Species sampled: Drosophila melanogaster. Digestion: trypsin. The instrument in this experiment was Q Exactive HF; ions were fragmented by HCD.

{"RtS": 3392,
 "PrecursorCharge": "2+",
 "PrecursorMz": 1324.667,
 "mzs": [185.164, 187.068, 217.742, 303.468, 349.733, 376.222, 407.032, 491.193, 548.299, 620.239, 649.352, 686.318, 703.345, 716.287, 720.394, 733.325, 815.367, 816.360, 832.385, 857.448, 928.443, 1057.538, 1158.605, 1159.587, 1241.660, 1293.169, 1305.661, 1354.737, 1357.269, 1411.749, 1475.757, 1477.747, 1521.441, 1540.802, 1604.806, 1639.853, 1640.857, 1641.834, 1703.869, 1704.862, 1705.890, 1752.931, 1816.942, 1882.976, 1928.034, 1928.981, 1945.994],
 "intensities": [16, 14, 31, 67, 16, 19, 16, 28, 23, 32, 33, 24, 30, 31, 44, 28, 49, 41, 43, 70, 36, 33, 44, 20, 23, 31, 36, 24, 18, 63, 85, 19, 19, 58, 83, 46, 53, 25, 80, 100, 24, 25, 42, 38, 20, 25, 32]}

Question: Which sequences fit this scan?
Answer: VINDNFEIVEGLM(+15.99)TTVHATTATQK
Estimated probability: 0.99
Could also be: none

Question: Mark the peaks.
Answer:
185.164	a2+
376.222	y3+
491.193	int. NDNF
548.299	y5+
649.352	y6+
686.318	b6-NH3+
703.345	b6+
720.394	y7+
815.367	b7-NH3+
832.385	b7+
857.448	y8+
928.443	b8-NH3+
1158.605	y11+
1241.660	y12-CH4SO+
1305.661	y12+
1354.737	y13-CH4SO+
1411.749	y14-CH4SO+
1475.757	y14+
1540.802	y15-CH4SO+
1604.806	y15+
1703.869	y16+
1704.862	y16+ isotope
1816.942	y17+
1928.981	y18-NH3+
1945.994	y18+